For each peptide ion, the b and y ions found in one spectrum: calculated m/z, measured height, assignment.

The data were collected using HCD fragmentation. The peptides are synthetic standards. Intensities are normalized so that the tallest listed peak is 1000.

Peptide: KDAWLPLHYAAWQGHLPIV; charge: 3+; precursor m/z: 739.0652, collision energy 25
118.0863;155 [y1]
231.1703;94 [y2]
244.1292;44 [b2]
328.2231;989 [y3]
441.3072;66 [y4]
481.2664;391 [b8^2]
562.7980;277 [b9^2]
598.3166;342 [b10^2]
614.3297;122 [b5]
633.8351;233 [b11^2]
635.3875;104 [y6]
696.3646;88 [y12^2]
711.3824;133 [b6]
726.8748;77 [b12^2]
763.4461;75 [y7]
790.9041;141 [b13^2]
801.4330;140 [y14^2]
824.4665;87 [b7]
857.9750;96 [y15^2]
887.9443;245 [b15^2]
944.4863;1000 [b16^2]
949.5254;113 [y8]
961.5254;60 [b8]
986.5333;73 [y17^2]
1020.5625;85 [y9]
1044.0468;121 [y18^2]
1049.5547;116 [b18^2]
1091.5996;101 [y10]
1254.6630;40 [y11]

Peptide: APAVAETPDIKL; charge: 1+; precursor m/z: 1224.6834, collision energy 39
169.0972;1000 [b2]
240.1343;891 [b3]
260.1969;426 [y2]
339.2027;687 [b4]
373.2809;145 [y3]
410.2398;145 [b5]
488.3079;22 [y4]
539.2824;106 [b6]
585.3607;147 [y5]
640.3301;41 [b7]
686.4083;21 [y6]

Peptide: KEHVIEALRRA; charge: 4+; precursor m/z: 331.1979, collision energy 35
198.1055;17 [b3^2]
201.6322;6 [y3^2]
246.1561;49 [y2]
258.1448;19 [b2]
258.1743;115 [y4^2]
293.6928;331 [y5^2]
355.5490;167 [y9^3]
358.2141;672 [y6^2]
395.2037;100 [b3]
398.5632;17 [y10^3]
414.7561;1000 [y7^2]
464.2903;501 [y8^2]
494.2722;16 [b4]
515.3412;10 [y4]
532.8198;16 [y9^2]
586.3784;16 [y5]
715.4210;18 [y6]

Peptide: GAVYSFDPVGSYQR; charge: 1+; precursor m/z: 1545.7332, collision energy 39
175.1190;216 [y1]
228.1343;74 [b3]
303.1775;46 [y2]
466.2408;30 [y3]
478.2296;12 [b5]
553.2729;21 [y4]
610.2944;41 [y5]
709.3628;14 [y6]
806.4155;1000 [y7]

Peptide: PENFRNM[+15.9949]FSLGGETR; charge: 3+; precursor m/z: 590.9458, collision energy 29
175.1190;310 [y1]
227.1026;254 [b2]
276.1666;669 [y2]
453.2003;95 [b7^2]
519.2521;1000 [y5]
570.2505;98 [b9^2]
632.3362;386 [y6]
715.8459;80 [y12^2]
719.3682;578 [y7]
748.3354;174 [b13^2]
772.8674;894 [y13^2]
837.3887;687 [y14^2]
866.4366;259 [y8]

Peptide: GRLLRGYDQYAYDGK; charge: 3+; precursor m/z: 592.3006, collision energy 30
147.1128;115 [y1]
204.1343;639 [y2]
214.1299;16 [b2]
298.7032;23 [b5^2]
319.1612;117 [y3]
327.2139;13 [b3]
358.6661;4 [y6^2]
408.7456;7 [b7^2]
440.2980;11 [b4]
466.2591;479 [b8^2]
482.2245;56 [y4]
530.2883;107 [b9^2]
553.2617;49 [y5]
611.8200;137 [b10^2]
647.3386;266 [b11^2]
716.3250;35 [y6]
724.8439;11 [y12^2]
728.8702;160 [b12^2]
781.3859;29 [y13^2]
786.3837;1000 [b13^2]
814.8944;200 [b14^2]
844.3835;37 [y7]
931.5108;21 [b8]
959.4105;7 [y8]

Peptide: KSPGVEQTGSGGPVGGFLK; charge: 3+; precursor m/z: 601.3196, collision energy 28
147.1128;304 [y1]
216.1343;316 [b2]
260.1969;117 [y2]
313.1870;86 [b3]
359.2183;1000 [y7^2]
363.6927;122 [b7^2]
370.2085;80 [b4]
387.7291;216 [y8^2]
407.2653;54 [y3]
414.2165;172 [b8^2]
459.7558;83 [y10^2]
464.2867;83 [y4]
469.2769;281 [b5]
486.2433;126 [b10^2]
488.2665;87 [y11^2]
514.7540;78 [b11^2]
521.3082;662 [y5]
538.7904;111 [y12^2]
543.2647;182 [b12^2]
598.3195;265 [b6]
620.3766;238 [y6]
717.4294;793 [y7]
726.3781;320 [b7]
774.4509;403 [y8]
793.9123;246 [y17^2]
827.4258;170 [b8]
828.4230;187 [b18^2]
831.4723;776 [y9]
884.4472;216 [b9]
918.5043;412 [y10]
975.5258;415 [y11]
1028.5007;84 [b11]
1076.5735;179 [y12]
1085.5222;165 [b12]

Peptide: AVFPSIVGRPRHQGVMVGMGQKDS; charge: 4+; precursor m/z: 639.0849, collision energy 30
106.0499;25 [y1]
171.1128;393 [b2]
221.0768;21 [y2]
267.6295;6 [y5^2]
318.1812;66 [b3]
333.1498;22 [y6^2]
349.1718;158 [y3]
361.6605;14 [y7^2]
411.1947;18 [y8^2]
476.7150;9 [y9^2]
477.2303;17 [y4]
512.8005;10 [b10^2]
534.2518;136 [y5]
534.6390;7 [b15^3]
578.3191;7 [b16^3]
630.3491;37 [b18^3]
646.9965;13 [y18^3]
665.2923;47 [y6]
684.6912;12 [y19^3]
713.7018;76 [y20^3]
722.3138;175 [y7]
746.0528;1000 [y21^3]
751.9206;13 [b14^2]
795.0756;839 [y22^3]
801.4548;39 [b15^2]
813.8956;10 [y15^2]
821.3822;42 [y8]
828.0984;37 [y23^3]
866.9750;66 [b16^2]
916.5092;20 [b17^2]
920.4569;12 [y17^2]
945.0200;135 [b18^2]
952.4227;13 [y9]
1026.5331;11 [y19^2]
1070.0491;21 [y20^2]

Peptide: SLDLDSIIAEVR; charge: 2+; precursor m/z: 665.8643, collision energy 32
175.1190;112 [y1]
201.1234;684 [b2]
274.1874;283 [y2]
316.1503;1000 [b3]
350.7213;2 [y6^2]
403.2299;105 [y3]
429.2344;71 [b4]
474.2671;326 [y4]
544.2613;66 [b5]
565.8062;1 [y10^2]
587.3511;628 [y5]
631.2933;37 [b6]
700.4352;216 [y6]
744.3774;12 [b7]
787.4672;571 [y7]
857.4615;5 [b8]
902.4942;742 [y8]
1015.5782;257 [y9]
1130.6052;565 [y10]

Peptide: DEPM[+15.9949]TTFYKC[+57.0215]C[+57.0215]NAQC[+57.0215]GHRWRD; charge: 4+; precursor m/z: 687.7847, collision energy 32
134.0448;76 [y1]
245.0768;349 [b2]
540.5506;112 [y12^3]
557.7516;151 [y8^2]
583.2489;222 [y13^3]
593.2701;158 [y9^2]
637.6034;144 [y14^3]
650.2916;212 [y10^2]
686.6262;271 [y15^3]
720.3087;387 [y16^3]
730.3069;470 [y11^2]
753.9913;652 [y17^3]
803.0031;338 [y18^3]
810.3223;1000 [y12^2]
835.3540;554 [y19^3]
874.3698;426 [y13^2]
955.9014;437 [y14^2]
1029.4357;150 [y15^2]
1079.9595;174 [y16^2]
1130.4833;248 [y17^2]

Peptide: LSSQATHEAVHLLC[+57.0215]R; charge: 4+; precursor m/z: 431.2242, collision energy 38
175.1190;551 [y1]
201.1234;183 [b2]
335.1496;186 [y2]
349.6920;464 [y5^2]
448.2337;806 [y3]
499.2660;115 [y8^2]
561.3177;1000 [y4]
567.7955;468 [y9^2]
618.3193;156 [y10^2]
653.8379;124 [y11^2]
698.3766;763 [y5]
797.4451;259 [y6]
868.4822;570 [y7]
997.5248;576 [y8]
1134.5836;111 [y9]

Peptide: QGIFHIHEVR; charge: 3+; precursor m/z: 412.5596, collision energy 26
175.1190;162 [y1]
270.6481;479 [y4^2]
274.1874;373 [y2]
327.1901;359 [y5^2]
395.7196;1000 [y6^2]
403.2299;466 [y3]
469.2538;855 [y7^2]
525.7958;146 [y8^2]
540.2889;962 [y4]
554.3065;308 [y9^2]
653.3729;456 [y5]
790.4318;29 [y6]

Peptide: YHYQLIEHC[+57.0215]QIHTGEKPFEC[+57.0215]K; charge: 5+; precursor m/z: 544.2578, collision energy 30
147.1128;104 [y1]
292.1309;299 [y4^2]
296.6294;21 [b4^2]
301.1295;1000 [b2]
307.1435;327 [y2]
340.6573;337 [y5^2]
353.1714;26 [b5^2]
411.5291;72 [y10^3]
436.1860;63 [y3]
464.1928;186 [b3]
497.7368;128 [y8^2]
545.2535;142 [y13^3]
548.2606;376 [y9^2]
583.2545;231 [y4]
590.9399;479 [y14^3]
592.2514;355 [b4]
616.7900;176 [y10^2]
633.9540;257 [y15^3]
637.2932;71 [b15^3]
671.6487;273 [y16^3]
673.3321;87 [y11^2]
680.3073;479 [y5]
686.8088;93 [b10^2]
705.3355;475 [b5]
709.3434;462 [y17^3]
737.3614;88 [y12^2]
743.3508;70 [b11^2]
752.0296;60 [y18^3]
817.3767;150 [y13^2]
885.9061;59 [y14^2]
947.4622;62 [b7]
950.4274;34 [y15^2]
955.4362;31 [b15^2]
994.4662;71 [y8]
1095.5139;77 [y9]

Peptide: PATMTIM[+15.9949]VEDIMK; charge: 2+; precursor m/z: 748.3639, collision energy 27
147.1128;526 [y1]
169.0972;842 [b2]
270.1448;1000 [b3]
278.1533;117 [y2]
502.2330;171 [b5]
506.2643;190 [y4]
615.3171;156 [b6]
635.3069;238 [y5]
734.3753;198 [y6]
881.4107;912 [y7]
994.4948;458 [y8]
1095.5425;478 [y9]
1105.4904;152 [b10]
1226.5829;460 [y10]
1327.6306;205 [y11]